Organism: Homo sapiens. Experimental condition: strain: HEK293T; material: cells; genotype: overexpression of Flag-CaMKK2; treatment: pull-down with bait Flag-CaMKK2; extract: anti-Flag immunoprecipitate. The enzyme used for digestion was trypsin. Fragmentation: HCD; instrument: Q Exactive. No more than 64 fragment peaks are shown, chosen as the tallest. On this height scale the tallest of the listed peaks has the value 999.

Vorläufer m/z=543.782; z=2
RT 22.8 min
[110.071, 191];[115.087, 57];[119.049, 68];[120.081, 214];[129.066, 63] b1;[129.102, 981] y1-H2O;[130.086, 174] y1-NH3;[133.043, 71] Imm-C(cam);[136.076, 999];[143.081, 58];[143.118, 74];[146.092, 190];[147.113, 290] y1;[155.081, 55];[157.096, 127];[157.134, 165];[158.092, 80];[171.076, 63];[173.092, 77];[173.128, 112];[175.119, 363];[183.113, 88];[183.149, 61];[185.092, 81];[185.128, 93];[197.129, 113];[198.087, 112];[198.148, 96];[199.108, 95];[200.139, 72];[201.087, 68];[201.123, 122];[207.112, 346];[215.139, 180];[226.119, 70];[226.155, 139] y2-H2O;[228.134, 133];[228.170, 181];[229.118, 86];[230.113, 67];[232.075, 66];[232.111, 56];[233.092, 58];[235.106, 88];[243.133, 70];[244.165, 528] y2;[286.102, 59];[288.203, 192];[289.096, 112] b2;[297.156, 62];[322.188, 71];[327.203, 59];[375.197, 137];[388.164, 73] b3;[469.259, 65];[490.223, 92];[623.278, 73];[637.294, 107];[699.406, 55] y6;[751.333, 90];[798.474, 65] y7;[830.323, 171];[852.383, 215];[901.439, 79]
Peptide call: (cam)-AC(cam)VQVLDPK - 0.40; alternatively none of these - 0.60
Neutral mass: 1085.549 Da